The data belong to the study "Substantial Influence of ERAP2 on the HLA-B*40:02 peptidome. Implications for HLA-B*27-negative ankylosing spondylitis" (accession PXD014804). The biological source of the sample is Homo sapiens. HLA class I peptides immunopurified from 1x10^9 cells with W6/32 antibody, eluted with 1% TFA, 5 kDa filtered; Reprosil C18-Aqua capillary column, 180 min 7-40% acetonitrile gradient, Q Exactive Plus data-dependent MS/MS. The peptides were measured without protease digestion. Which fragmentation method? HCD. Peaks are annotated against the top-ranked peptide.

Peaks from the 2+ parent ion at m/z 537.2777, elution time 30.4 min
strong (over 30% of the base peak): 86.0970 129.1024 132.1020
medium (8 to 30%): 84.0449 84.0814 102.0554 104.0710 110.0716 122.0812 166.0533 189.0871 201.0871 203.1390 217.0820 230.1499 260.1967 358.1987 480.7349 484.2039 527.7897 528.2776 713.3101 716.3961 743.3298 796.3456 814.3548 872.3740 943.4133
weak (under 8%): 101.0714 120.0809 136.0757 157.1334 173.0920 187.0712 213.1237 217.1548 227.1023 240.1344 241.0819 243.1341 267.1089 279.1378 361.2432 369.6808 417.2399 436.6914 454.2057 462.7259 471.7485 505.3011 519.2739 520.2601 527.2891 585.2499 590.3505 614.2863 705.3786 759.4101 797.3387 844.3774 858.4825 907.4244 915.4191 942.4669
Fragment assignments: {"y1 +L": 132.1020, "y2 +K": 260.1967, "y3 +T": 361.2432, "y5 +TQ": 590.3505, "y6 +D": 705.3786, "y7^2+ +K": 417.2399, "b2 +(pyro)-QE": 241.0819, "b4 +KD": 484.2039, "b5 +T": 585.2499, "b6 +Q": 713.3101, "b7 +T": 814.3548, "b7-H2O": 796.3456, "b7-NH3": 797.3387, "b8-H2O^2+": 462.7259, "a1": 84.0449, "p-H2O^2+": 528.2776, "K-NH3 immonium": 84.0814, "L/I immonium": 86.0970, "Q immonium": 101.0714, "E immonium": 102.0554}
Top hit: (pyro)-QEKDTQTKL
Probability: 0.99
Modifications: cyclisation to pyroglutamate on the N-terminus; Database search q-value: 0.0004; From protein: Vacuolar protein sorting-associated protein 11 homolog (VPS11, Q9H270); Position in protein: 353-361; Taxon: Homo sapiens; Order not fixed by the main ion series: Q1-E2